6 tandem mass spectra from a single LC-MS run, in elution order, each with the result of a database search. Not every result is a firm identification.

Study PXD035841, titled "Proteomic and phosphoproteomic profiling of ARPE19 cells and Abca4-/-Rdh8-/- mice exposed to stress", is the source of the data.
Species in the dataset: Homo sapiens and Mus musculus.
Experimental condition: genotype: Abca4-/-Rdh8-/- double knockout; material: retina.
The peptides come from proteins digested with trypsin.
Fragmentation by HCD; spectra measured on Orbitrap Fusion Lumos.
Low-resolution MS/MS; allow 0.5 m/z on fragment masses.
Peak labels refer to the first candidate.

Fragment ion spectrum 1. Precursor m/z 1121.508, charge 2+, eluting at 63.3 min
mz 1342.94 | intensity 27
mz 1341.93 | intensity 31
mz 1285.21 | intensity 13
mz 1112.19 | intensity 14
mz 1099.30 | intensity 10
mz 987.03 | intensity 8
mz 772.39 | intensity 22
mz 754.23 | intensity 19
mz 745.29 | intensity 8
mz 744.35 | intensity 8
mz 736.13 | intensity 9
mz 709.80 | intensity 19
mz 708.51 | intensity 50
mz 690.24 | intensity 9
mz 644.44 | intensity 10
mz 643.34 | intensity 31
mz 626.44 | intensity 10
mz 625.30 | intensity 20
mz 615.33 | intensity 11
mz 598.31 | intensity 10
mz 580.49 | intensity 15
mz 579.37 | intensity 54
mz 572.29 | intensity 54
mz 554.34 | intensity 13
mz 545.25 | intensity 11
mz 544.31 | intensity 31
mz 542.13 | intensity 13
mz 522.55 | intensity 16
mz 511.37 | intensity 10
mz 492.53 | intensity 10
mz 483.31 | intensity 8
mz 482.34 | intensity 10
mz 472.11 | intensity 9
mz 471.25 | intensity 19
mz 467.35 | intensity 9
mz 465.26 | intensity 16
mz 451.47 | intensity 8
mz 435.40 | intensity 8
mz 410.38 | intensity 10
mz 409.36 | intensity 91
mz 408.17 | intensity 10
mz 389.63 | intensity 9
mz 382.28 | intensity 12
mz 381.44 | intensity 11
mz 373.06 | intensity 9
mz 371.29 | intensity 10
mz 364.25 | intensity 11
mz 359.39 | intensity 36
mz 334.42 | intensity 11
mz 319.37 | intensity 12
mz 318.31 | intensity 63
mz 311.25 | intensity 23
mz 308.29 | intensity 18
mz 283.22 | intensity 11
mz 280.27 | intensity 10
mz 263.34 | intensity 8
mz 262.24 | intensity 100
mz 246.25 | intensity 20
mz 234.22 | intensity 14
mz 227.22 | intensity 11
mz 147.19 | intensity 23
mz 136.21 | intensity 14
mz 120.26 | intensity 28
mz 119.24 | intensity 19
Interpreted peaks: 147.19 y1 | 246.25 y2 | 359.39 y3 | 522.55 y4 | 579.37 y5 | 708.51 y6 | 736.13 y13++ | 262.24 b2 | 409.36 b3 | 572.29 b4 | 643.34 b5 | 772.39 b6 | 554.34 b4-H2O | 625.30 b5-H2O | 234.22 a2 | 544.31 a4 | 615.33 a5 | 744.35 a6 | 120.26 Imm-F | 136.21 Imm-Y | 410.38 b3 M+1 | 580.49 y5 M+1 | 626.44 b5-H2O M+1 | 644.44 b5 M+1
Proposed peptide: TC[Carbamidomethyl]FYAEQGGQ[Deamidated]IYDEGYLVK
Probability: 55%
Close rivals: TC[Carbamidomethyl]FYAEQGGQIYDEGYLVK at M+1, 20%; TC[Carbamidomethyl]FYAEQ[Deamidated]GGQIYDEGYLVK, 20%

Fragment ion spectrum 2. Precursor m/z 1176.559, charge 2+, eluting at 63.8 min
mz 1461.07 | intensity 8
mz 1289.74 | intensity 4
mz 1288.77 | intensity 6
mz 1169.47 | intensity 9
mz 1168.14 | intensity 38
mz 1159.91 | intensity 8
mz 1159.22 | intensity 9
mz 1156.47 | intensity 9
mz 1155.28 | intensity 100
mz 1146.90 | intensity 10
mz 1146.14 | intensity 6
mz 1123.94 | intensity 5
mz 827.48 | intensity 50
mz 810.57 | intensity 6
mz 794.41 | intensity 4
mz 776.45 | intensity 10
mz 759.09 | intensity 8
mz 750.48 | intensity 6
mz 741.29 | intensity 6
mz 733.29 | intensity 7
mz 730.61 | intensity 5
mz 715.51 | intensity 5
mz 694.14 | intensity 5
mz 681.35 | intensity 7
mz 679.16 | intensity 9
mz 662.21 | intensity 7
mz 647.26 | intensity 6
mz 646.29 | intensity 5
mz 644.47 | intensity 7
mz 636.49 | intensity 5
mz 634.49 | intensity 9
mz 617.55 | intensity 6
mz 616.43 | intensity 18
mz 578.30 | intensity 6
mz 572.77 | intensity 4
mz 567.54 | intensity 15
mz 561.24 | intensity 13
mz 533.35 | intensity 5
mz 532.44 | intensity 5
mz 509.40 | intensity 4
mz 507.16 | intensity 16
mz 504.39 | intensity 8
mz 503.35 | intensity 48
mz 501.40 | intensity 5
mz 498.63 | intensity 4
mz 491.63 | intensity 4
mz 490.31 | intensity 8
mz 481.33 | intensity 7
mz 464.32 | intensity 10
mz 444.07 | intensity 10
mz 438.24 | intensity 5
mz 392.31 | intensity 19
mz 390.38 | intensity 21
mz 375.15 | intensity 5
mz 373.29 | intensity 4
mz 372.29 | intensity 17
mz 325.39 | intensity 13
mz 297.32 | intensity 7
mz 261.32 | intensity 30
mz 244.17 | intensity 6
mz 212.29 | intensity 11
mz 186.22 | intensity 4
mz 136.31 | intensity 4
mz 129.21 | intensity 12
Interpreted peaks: 261.32 y2 | 390.38 y3 | 503.35 y4 | 616.43 y5 | 730.61 y6 | 827.48 y7 | 1288.77 y12 | 392.31 b3 | 507.16 b4 | 578.30 b5 | 679.16 b6 | 129.21 y1-H2O | 244.17 y2-NH3 | 372.29 y3-H2O | 810.57 y7-NH3 | 375.15 b3-NH3 | 490.31 b4-NH3 | 561.24 b5-NH3 | 662.21 b6-NH3 | 776.45 b7-NH3 | 504.39 y4 M+1 | 617.55 y5 M+1
Proposed peptide: YGK[Carbamyl]DATNVGDEGGFAPNILENK
Probability: 90%

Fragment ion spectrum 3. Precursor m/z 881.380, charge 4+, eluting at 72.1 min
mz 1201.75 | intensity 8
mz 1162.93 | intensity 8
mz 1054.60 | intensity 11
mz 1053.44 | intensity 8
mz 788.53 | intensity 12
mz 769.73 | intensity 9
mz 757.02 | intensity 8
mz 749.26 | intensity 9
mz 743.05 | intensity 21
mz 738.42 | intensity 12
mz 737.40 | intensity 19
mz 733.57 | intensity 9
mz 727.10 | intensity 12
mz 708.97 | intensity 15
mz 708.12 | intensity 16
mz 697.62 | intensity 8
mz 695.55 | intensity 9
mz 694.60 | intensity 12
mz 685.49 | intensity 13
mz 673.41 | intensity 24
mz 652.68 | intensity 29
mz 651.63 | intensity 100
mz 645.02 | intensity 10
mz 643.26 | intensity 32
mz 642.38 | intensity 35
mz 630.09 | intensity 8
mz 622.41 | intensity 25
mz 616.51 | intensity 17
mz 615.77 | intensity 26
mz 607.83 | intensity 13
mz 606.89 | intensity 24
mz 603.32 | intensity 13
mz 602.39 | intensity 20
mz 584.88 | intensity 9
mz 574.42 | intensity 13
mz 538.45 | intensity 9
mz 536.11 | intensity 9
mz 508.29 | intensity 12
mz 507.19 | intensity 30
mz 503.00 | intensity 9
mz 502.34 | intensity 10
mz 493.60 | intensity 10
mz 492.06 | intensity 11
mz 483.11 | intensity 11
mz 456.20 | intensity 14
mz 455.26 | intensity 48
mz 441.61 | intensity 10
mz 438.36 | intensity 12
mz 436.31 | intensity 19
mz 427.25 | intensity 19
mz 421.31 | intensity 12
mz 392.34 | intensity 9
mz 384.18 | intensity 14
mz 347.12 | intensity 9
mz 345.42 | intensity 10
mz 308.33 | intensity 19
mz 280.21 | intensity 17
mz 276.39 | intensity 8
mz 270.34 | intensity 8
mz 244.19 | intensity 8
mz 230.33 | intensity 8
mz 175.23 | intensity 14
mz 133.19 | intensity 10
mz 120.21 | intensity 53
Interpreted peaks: 175.23 y1 | 436.31 y3 | 507.19 y4 | 622.41 y5 | 737.40 y6 | 1053.44 y10 | 230.33 b2 | 502.34 b9++ | 615.77 b11++ | 651.63 b12++ | 708.12 b13++ | 642.38 b12-H2O++ | 120.21 Imm-F | 508.29 y4 M+1
Proposed peptide: QTFTGHESDINAIC[Carbamidomethyl]FFPN[Deamidated]GNAFATGSDDATC[Carbamidomethyl]R
Probability: 35%
Close rivals: Q[Deamidated]TFTGHESDINAIC[Carbamidomethyl]FFPNGNAFATGSDDATC[Carbamidomethyl]R, 20%; QTFTGHESDIN[Deamidated]AIC[Carbamidomethyl]FFPNGNAFATGSDDATC[Carbamidomethyl]R, 15%; QTFTGHESDINAIC[Carbamidomethyl]FFPNGN[Deamidated]AFATGSDDATC[Carbamidomethyl]R, 10%
The doubt is over which residue is modified.

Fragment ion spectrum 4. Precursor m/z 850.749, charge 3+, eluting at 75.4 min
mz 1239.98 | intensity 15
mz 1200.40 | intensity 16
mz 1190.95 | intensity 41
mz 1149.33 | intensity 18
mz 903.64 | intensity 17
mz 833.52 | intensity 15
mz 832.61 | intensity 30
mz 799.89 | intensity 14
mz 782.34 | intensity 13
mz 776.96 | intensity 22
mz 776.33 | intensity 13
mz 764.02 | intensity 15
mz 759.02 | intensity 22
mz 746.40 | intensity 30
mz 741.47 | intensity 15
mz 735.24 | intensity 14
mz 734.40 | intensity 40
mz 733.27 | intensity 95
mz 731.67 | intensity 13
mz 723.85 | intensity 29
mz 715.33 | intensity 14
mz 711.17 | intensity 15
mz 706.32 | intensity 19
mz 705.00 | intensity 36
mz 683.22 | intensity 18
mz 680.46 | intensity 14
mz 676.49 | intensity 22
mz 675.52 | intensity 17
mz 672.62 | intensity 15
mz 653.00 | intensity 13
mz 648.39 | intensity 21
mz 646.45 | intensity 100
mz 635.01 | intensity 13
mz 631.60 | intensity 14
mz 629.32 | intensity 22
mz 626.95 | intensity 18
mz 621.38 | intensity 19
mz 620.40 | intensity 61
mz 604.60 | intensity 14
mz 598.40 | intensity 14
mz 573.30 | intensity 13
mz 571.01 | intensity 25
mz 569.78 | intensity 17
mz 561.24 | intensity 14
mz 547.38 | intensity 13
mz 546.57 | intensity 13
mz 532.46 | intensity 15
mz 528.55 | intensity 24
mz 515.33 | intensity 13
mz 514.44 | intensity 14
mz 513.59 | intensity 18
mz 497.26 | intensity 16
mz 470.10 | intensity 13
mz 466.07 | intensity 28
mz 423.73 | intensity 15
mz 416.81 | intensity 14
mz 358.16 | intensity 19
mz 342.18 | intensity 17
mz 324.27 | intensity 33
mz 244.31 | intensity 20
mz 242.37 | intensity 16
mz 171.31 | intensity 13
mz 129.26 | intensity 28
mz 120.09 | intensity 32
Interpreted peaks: none
Proposed peptide: not identified

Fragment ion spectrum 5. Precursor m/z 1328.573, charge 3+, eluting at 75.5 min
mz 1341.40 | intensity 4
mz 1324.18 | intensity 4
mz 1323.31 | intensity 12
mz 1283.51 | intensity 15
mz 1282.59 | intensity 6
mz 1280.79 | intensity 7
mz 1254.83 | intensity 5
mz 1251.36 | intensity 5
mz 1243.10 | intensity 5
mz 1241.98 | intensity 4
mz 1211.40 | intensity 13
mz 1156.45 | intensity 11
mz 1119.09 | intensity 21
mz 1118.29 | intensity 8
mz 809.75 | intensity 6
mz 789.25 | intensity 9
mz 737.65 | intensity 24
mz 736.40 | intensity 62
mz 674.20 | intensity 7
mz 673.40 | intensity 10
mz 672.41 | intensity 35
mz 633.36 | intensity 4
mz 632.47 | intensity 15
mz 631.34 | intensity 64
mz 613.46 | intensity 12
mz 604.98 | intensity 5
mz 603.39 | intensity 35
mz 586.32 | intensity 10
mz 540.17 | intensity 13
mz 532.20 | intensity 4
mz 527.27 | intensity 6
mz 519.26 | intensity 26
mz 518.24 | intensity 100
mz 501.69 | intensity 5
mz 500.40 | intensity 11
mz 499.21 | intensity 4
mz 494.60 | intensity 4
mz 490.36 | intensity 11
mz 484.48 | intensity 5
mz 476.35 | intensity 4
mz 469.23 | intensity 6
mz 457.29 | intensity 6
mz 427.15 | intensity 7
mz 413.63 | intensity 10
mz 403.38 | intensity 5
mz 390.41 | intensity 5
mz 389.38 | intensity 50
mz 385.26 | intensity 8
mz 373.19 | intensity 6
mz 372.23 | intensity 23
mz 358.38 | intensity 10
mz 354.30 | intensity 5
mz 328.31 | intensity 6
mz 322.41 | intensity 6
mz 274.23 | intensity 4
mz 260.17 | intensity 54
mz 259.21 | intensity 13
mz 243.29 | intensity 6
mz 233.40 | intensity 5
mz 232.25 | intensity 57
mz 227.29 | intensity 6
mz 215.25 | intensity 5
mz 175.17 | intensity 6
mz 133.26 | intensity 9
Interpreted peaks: 175.17 y1 | 469.23 y3 | 540.17 y4 | 736.40 y6 | 1280.79 y10 | 1282.59 y23++ | 1118.29 y29+++ | 260.17 b2 | 389.38 b3 | 518.24 b4 | 631.34 b5 | 232.25 a2 | 390.41 b3 M+1 | 519.26 b4 M+1 | 632.47 b5 M+1
Proposed peptide: C[Carbamidomethyl]VEELPEWNFDGSSTFQSEGSNSDMYLHPVAM[Oxidation]FR at M+1
Probability: 75%
Close rivals: C[Carbamidomethyl]VEELPEWNFDGSSTFQSEGSN[Deamidated]SDMYLHPVAM[Oxidation]FR, 5%

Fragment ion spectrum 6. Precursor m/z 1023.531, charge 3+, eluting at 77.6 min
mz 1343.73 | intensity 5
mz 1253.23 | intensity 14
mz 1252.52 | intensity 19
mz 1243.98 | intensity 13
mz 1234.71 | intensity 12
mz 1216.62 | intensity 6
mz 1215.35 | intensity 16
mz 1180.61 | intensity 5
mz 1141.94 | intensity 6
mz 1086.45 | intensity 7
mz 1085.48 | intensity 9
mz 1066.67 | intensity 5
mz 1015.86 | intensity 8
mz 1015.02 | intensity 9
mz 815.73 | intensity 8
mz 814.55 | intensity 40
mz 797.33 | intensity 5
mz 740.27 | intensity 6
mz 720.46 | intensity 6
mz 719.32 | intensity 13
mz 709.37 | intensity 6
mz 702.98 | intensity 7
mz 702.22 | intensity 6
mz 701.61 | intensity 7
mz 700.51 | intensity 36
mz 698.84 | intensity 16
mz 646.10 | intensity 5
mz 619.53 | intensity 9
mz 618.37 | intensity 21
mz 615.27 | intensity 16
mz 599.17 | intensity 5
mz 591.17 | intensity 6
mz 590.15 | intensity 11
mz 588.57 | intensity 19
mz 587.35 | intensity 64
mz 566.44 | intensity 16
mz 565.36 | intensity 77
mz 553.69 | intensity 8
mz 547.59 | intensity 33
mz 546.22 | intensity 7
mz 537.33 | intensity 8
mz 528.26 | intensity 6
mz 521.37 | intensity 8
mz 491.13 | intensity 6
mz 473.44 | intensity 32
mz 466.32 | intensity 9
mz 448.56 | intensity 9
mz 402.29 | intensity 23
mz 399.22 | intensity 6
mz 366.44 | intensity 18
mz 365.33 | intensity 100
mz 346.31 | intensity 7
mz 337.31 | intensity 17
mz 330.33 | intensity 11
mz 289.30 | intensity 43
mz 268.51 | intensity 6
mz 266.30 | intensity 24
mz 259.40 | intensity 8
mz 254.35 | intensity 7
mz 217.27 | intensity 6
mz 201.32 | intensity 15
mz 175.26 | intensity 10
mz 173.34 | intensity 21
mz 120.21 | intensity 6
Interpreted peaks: 175.26 y1 | 289.30 y2 | 402.29 y3 | 473.44 y4 | 587.35 y5 | 700.51 y6 | 814.55 y7 | 1085.48 y10 | 1343.73 y12 | 1252.52 y24++ | 201.32 b2 | 466.32 b5 | 565.36 b6 | 719.32 b8 | 1066.67 b11 | 173.34 a2 | 537.33 a6 | 120.21 Imm-F | 566.44 b6 M+1 | 701.61 y6 M+1 | 720.46 b8 M+1 | 815.73 y7 M+1 | 1086.45 y10 M+1
Proposed peptide: TVPPAVPGVTFLSGGQSEEEASLNLNAINR at M+1
Probability: 85%